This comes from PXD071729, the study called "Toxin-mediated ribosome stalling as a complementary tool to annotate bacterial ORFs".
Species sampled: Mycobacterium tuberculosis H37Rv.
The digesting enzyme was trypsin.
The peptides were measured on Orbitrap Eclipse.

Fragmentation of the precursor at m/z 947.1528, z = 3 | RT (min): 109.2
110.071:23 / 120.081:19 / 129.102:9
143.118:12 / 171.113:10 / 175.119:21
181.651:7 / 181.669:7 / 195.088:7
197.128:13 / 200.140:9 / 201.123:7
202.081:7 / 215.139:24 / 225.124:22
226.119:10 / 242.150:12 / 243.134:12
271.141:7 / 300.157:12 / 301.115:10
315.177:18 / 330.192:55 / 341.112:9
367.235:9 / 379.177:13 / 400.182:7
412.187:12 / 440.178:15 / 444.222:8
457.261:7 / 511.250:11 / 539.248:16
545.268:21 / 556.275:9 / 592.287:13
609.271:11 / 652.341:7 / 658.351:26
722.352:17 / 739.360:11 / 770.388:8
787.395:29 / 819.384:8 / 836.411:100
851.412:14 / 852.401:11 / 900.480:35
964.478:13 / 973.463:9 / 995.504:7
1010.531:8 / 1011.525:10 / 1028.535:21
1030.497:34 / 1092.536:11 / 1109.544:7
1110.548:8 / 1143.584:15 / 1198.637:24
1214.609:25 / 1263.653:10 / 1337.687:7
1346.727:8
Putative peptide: ELGIDEDKLNISGGAIALGHPFGMTGAR
Match confidence: 90%
Alternatives: none in contention
Elemental formula: C123H199N35O40S | Mass error: +1.1 ppm | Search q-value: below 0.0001 | Protein match: Probable beta-ketoacyl CoA thiolase FadA3 (fadA3, O53422) | Protein positions: 341-368 | Species: Mycobacterium tuberculosis
Fragment matches: 836.411: y8, 1030.497: y10, 1214.609: y12, 215.139: a2, 110.071: H immonium, 225.124: b2-H2O, 175.119: y1, 120.081: F immonium, 1143.584: y11, 592.287: y6, 242.150: GAI internal, 300.157: b3, 243.134: b2, 739.360: y7, 973.463: y9, 1110.548: b10-NH3, 819.384: y8-NH3, 1109.544: b10-H2O, 995.504: b9-H2O, 202.081: SGG internal